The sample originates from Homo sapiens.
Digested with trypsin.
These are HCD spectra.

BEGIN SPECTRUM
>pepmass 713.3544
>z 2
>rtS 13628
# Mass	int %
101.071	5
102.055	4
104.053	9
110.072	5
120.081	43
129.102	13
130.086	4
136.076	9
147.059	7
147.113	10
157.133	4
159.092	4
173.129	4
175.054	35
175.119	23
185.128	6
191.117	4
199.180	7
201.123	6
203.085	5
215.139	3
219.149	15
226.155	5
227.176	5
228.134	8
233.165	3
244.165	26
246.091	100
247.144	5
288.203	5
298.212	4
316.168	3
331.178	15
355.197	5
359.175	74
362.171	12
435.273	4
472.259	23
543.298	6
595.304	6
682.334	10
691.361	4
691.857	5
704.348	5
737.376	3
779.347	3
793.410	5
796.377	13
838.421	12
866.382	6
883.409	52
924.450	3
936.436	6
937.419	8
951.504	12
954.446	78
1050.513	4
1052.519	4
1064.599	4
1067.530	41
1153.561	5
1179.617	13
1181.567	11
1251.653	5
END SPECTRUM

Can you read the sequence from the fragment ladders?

From precursor m/z 713.3544 and charge 2+, the neutral mass comes to 1424.694 Da.

y ladder, starting at 19.018 for water plus a proton, read from the C-terminus:
y1 175.119: +156.101 = R
y2 288.203: +113.084 = L/I
y3 435.273: +147.070 = F
y4 595.304: +160.031 = C(+57.02)
y5 682.334: +87.030 = S
y6 796.377: +114.043 = N
y7 883.409: +87.032 = S
y8 954.446: +71.037 = A
y9 1067.530: +113.084 = L/I
y11 1251.653: +184.123 = a gap (could be A + L/I, in either order)
MH+ exceeds the last y ion by 174.05, corresponding to a mass that would fit S + S

We read the b series from the N-terminus, starting from a proton (1.007):
b 175.054: +174.047 = a mass that would fit S + S
b 246.091: +71.037 = A
b 359.175: +113.084 = L/I
b 472.259: +113.084 = L/I
b 543.298: +71.039 = A

So far the sequence reads [174.047]ALLASNSC[+57.0215]FLR, with masses in place of the unread parts. Mass does not tell L from I, so L stands for either.

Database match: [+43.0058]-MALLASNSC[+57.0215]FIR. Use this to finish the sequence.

The gap of 174.047 is [+43.0058]-M, calculated 174.046.
Total: 1424.690 Da calculated, 1424.694 Da from the precursor.

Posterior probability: 99%
Identified fragments:
* 104.053 = M immonium
* 120.081 = F immonium
* 147.059 = a1
* 157.133 = internal AL-CO
* 175.054 = b1
* 175.119 = y1
* 185.128 = internal AL
* 199.180 = internal LL-CO
* 227.176 = internal LL
* 246.091 = b2
* 288.203 = y2
* 298.212 = internal ALL
* 331.178 = a3
* 359.175 = b3
* 435.273 = y3
* 472.259 = b4
* 543.298 = b5
* 595.304 = y4
* 682.334 = y5
* 704.348 = p-H2O²⁺
* 779.347 = y6-NH3
* 796.377 = y6
* 866.382 = y7-NH3
* 883.409 = y7
* 936.436 = y8-H2O
* 937.419 = y8-NH3
* 954.446 = y8
* 1050.513 = y9-NH3
* 1067.530 = y9
* 1251.653 = y11